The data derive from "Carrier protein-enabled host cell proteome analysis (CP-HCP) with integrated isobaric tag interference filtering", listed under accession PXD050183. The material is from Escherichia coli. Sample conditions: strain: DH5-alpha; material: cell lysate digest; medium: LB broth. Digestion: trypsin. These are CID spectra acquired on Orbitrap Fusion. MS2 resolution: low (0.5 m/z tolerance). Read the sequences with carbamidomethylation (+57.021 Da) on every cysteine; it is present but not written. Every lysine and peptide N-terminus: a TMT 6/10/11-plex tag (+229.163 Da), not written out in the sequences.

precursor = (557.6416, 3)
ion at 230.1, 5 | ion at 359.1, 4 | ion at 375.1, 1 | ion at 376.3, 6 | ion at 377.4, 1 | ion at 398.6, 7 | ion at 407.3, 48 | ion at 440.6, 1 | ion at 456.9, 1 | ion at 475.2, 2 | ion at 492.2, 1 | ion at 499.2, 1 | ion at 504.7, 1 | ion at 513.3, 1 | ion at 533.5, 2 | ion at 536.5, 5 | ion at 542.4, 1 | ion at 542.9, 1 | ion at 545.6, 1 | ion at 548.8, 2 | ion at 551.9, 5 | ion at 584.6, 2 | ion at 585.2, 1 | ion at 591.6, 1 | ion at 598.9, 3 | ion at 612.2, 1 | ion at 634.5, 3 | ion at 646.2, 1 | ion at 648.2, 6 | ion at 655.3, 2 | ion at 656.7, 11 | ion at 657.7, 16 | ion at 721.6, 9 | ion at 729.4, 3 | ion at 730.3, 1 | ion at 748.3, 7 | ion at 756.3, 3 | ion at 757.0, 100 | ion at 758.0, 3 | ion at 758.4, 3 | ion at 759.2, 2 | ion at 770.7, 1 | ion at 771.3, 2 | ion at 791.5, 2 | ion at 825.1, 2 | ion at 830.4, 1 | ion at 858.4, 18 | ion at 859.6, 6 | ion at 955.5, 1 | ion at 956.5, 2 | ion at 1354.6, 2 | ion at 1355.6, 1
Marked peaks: 376.3 is y1 +K | 475.2 is y2 +V | 656.7 is y9++ | 359.1 is b1 +E | 729.4 is b4 +WLA | 598.9 is b8++ | 551.9 is parent-H2O+++ | 377.4 is y1 M+1 | 730.3 is b4 M+1
Sequences that fit:
1. EWLAEQGMVK, carrying a sodium ion in place of a proton (+21.982 Da) at an undetermined site: 40%
2. something else: 60%